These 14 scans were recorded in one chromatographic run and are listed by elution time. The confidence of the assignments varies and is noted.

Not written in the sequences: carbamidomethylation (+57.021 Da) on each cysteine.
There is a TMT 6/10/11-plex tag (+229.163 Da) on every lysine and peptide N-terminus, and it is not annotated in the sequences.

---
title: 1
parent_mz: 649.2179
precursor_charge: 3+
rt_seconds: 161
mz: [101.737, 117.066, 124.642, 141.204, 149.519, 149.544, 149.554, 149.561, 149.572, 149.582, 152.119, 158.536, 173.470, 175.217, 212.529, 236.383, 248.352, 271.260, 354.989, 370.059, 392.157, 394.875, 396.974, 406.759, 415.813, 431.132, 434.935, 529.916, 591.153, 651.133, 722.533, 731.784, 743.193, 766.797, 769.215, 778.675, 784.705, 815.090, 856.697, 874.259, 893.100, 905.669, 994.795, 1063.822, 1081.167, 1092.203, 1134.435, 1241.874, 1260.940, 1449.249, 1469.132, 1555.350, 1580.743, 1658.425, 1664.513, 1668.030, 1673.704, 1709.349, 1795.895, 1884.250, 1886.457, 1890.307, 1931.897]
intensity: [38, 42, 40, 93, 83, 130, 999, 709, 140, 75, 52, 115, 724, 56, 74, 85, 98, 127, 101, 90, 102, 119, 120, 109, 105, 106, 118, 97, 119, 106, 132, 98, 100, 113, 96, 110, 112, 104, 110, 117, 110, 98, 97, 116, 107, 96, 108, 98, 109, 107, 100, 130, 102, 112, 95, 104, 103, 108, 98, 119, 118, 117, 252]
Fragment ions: no ion series assigned
First choice: no confident match

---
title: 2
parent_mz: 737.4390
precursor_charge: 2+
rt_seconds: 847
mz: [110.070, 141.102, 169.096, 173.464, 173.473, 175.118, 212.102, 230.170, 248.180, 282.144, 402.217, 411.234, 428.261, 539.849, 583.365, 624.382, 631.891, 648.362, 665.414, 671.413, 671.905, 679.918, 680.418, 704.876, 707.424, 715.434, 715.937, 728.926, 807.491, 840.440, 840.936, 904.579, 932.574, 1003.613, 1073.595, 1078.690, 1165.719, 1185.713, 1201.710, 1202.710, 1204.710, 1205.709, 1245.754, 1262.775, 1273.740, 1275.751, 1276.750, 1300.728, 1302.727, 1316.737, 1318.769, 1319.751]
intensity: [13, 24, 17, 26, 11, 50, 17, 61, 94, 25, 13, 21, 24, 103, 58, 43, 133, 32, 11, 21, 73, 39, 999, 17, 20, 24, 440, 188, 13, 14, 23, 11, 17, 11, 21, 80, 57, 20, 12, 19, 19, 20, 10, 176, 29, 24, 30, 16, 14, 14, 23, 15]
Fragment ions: no ion series assigned
First choice: none found

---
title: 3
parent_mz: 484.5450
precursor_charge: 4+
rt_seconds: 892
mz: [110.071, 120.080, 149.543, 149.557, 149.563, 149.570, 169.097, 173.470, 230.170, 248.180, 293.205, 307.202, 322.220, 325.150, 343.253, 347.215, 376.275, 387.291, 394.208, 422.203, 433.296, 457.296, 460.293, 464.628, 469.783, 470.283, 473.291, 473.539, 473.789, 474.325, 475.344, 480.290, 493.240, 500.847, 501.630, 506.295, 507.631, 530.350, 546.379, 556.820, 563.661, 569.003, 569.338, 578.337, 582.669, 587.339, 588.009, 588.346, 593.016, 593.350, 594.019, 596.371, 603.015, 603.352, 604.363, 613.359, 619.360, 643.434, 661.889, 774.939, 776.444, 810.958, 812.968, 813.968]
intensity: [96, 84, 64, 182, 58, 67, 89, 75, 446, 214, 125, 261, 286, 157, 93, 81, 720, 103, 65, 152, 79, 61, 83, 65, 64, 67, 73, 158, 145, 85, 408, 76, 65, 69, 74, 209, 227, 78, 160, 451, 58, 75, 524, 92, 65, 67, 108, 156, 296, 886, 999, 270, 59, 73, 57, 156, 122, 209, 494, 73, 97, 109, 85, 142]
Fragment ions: no ion series assigned
First choice: none found

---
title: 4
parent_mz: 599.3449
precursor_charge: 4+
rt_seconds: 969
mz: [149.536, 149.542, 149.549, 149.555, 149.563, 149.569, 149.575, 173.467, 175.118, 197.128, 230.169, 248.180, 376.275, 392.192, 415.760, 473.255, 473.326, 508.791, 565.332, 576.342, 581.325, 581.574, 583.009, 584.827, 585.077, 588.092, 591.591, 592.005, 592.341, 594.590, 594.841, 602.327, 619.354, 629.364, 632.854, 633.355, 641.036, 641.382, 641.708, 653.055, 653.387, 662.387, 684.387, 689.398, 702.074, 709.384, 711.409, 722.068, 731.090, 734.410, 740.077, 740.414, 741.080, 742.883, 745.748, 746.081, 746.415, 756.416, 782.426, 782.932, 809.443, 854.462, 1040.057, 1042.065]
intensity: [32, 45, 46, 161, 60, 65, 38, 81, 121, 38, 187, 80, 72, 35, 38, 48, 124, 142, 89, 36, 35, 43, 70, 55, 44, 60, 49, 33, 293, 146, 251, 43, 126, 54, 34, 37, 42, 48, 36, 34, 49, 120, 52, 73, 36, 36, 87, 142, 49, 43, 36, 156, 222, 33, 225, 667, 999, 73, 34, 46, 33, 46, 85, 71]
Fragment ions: no ion series assigned
First choice: unassigned

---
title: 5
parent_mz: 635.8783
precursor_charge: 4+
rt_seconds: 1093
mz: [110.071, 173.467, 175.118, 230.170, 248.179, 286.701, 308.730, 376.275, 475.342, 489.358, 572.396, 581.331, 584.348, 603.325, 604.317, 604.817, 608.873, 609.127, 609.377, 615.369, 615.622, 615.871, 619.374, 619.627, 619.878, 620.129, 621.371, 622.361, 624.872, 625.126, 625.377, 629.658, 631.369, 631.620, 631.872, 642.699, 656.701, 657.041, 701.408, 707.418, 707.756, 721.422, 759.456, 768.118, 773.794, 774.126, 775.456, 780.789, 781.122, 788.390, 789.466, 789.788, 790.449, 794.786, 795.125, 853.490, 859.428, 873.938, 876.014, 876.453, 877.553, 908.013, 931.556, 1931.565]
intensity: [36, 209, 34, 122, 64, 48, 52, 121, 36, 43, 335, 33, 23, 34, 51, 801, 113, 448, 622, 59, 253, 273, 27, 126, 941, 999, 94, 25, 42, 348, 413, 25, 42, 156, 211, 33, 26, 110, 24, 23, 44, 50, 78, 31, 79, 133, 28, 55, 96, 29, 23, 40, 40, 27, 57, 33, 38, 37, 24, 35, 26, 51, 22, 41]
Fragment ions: no ion series assigned
First choice: unknown

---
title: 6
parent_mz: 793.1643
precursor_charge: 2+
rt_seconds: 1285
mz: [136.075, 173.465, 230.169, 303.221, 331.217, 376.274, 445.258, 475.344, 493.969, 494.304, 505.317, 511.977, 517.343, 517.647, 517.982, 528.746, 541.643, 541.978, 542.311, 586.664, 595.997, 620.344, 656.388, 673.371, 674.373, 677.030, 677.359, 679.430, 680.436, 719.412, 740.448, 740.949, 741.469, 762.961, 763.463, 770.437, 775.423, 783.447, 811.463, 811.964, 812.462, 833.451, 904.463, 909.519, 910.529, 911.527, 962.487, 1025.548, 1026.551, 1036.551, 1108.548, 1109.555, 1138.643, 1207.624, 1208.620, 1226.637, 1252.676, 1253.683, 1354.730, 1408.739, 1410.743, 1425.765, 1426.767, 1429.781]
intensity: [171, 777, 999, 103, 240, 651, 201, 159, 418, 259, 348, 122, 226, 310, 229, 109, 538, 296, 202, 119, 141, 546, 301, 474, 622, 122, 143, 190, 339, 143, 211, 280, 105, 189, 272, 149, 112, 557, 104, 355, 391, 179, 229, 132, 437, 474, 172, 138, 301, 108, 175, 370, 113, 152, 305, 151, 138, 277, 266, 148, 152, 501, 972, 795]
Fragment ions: no ion series assigned
First choice: unassigned

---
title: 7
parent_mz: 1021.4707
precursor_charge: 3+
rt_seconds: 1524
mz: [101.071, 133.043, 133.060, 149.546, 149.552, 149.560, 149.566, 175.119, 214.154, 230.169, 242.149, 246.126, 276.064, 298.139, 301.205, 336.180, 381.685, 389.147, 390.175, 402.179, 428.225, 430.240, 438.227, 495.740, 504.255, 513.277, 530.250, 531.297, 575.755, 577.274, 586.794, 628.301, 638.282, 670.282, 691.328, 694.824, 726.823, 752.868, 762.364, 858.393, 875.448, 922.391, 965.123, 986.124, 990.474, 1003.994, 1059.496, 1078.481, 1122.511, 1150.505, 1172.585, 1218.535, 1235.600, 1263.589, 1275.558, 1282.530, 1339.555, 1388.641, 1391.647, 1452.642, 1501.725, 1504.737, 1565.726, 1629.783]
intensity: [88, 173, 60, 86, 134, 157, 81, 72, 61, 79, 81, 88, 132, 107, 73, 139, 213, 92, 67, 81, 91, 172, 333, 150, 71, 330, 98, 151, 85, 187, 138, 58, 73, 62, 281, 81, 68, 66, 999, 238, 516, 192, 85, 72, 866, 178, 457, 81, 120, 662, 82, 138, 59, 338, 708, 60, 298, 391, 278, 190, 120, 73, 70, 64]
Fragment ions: no ion series assigned
First choice: none found

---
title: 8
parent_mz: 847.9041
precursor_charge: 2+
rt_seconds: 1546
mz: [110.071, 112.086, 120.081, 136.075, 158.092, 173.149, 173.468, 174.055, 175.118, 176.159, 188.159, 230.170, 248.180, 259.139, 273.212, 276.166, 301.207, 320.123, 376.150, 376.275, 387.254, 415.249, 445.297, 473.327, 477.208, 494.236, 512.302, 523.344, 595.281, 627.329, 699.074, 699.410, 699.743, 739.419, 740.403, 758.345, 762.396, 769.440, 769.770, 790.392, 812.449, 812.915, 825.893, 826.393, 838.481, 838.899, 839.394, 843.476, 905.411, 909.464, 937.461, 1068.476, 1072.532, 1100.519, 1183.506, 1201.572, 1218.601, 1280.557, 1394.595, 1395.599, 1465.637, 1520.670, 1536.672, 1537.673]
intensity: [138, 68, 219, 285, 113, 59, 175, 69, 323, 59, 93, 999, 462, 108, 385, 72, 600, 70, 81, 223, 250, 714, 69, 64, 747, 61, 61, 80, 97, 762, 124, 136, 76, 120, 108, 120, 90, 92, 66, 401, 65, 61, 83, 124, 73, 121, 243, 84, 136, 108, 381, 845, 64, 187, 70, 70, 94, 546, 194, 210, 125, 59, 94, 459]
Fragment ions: no ion series assigned
First choice: none found

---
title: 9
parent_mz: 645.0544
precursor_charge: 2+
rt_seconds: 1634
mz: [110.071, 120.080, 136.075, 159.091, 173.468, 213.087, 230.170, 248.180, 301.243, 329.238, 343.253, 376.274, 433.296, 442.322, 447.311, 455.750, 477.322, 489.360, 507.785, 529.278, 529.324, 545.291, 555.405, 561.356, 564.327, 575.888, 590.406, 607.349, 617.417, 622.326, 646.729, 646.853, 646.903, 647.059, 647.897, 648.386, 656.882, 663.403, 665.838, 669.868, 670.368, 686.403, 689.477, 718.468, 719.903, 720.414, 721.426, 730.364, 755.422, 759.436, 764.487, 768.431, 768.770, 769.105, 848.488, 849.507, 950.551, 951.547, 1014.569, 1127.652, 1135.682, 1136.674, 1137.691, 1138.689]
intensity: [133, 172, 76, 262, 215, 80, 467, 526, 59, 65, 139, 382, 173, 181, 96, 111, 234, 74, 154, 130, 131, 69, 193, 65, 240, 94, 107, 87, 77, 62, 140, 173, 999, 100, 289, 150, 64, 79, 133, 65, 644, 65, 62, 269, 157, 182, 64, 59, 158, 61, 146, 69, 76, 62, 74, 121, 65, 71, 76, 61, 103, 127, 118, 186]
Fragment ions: no ion series assigned
First choice: none found

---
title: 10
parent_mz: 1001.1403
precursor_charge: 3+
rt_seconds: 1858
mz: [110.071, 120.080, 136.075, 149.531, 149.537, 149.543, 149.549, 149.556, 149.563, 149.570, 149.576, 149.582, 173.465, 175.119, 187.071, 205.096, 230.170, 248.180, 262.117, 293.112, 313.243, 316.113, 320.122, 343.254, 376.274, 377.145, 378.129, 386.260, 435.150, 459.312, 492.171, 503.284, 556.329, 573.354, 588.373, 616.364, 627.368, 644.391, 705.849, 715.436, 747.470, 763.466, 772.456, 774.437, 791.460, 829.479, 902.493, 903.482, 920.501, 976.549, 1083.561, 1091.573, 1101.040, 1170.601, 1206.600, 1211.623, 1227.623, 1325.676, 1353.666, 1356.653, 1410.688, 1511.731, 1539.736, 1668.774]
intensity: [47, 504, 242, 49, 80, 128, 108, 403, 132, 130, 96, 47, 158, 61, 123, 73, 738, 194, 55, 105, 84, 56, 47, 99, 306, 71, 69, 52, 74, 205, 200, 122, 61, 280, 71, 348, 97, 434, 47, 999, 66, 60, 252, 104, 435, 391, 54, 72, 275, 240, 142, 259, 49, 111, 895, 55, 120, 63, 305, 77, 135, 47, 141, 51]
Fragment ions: no ion series assigned
First choice: no confident match

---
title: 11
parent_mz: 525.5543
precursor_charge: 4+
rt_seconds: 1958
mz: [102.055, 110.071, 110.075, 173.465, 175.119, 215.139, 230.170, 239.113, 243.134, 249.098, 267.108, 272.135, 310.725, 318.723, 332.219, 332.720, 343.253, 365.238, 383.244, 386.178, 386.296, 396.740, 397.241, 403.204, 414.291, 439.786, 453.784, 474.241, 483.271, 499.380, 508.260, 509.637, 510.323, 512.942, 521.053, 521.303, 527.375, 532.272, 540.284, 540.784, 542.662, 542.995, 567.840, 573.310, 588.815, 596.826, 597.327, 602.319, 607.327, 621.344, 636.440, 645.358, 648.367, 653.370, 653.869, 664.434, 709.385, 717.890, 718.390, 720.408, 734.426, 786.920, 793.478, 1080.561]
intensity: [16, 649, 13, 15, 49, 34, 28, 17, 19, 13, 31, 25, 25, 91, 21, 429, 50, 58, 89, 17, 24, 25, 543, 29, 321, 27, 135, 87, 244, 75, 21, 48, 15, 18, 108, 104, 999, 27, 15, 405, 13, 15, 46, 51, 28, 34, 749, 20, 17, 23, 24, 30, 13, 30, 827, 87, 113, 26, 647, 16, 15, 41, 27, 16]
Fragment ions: no ion series assigned
First choice: none found

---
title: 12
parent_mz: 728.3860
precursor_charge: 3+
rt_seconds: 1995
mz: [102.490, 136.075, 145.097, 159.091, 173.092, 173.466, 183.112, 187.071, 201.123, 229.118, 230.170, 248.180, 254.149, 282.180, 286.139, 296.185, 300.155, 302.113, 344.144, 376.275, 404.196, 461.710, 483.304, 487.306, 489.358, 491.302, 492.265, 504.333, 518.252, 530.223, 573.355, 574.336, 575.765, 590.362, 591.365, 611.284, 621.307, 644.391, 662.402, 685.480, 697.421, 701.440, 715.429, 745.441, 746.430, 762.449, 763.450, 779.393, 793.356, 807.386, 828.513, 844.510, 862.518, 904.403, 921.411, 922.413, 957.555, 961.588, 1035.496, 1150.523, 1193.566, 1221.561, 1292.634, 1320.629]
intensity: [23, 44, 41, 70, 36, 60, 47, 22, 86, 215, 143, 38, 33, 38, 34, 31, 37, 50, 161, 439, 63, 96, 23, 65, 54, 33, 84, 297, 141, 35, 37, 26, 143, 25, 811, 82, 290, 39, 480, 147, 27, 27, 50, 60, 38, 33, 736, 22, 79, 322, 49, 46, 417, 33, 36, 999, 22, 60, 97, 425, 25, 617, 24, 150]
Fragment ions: no ion series assigned
First choice: not identified

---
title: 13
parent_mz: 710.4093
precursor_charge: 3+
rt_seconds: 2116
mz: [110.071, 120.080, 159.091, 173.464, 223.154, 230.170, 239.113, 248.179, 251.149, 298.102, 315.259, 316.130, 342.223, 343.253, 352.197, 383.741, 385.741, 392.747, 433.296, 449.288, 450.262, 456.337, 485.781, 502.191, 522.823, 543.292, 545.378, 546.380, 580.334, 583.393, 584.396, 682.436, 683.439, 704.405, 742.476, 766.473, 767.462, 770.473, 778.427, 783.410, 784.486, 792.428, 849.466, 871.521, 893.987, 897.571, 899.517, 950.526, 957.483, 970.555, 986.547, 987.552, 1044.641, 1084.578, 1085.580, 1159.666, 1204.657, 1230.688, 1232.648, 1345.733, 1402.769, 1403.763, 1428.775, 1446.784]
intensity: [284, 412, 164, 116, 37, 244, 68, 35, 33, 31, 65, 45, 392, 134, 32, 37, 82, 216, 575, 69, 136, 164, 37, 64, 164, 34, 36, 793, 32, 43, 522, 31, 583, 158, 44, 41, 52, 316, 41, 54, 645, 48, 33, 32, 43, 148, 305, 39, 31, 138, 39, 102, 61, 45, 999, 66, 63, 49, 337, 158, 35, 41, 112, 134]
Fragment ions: no ion series assigned
First choice: not identified

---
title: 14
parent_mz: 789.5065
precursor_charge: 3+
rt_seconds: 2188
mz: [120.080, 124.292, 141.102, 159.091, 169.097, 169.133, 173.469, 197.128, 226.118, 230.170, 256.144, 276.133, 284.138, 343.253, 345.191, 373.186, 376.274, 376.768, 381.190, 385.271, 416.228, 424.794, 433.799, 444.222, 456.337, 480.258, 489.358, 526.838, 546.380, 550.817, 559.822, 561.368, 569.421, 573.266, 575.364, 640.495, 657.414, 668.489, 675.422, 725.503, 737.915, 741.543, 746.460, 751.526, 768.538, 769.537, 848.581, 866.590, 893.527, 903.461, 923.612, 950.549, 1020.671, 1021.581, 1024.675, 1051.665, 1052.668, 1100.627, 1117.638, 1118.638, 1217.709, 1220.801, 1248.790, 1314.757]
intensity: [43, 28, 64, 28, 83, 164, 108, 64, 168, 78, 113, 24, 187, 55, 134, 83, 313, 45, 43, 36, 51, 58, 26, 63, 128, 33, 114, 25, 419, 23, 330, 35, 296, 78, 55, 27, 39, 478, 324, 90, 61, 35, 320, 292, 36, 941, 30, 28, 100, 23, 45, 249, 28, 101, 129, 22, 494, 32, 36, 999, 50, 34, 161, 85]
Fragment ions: no ion series assigned
First choice: unknown
Part of the spectrum fits: LLLVTPWPVPAGFAEGLK [z=3] - y1 376.274, b2 456.337, y2 489.358, y3 546.380, b3 569.421, b4 668.489, y4 675.422, y5 746.460, b5 769.537, b6 866.590, y6 893.527, y7 950.549, y8 1021.581, b7 1052.668, y9 1118.638, y10 1217.709, b9 1248.790, y11 1314.757

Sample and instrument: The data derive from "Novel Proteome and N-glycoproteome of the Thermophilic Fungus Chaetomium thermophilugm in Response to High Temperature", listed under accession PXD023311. The sample comes from Thermochaetoides thermophila. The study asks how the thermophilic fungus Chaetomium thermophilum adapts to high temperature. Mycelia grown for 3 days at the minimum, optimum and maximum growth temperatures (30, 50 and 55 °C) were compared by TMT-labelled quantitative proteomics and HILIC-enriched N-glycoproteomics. The sample: strain: CGMCC 3.17990; material: mycelium; medium: CCM medium; time: 3 days growth; temperature: 30, 50 and 55 °C mixed in one TMT set; fraction: 16. Proteins were proteolysed with trypsin. Fragmentation: HCD; instrument: Q Exactive Plus.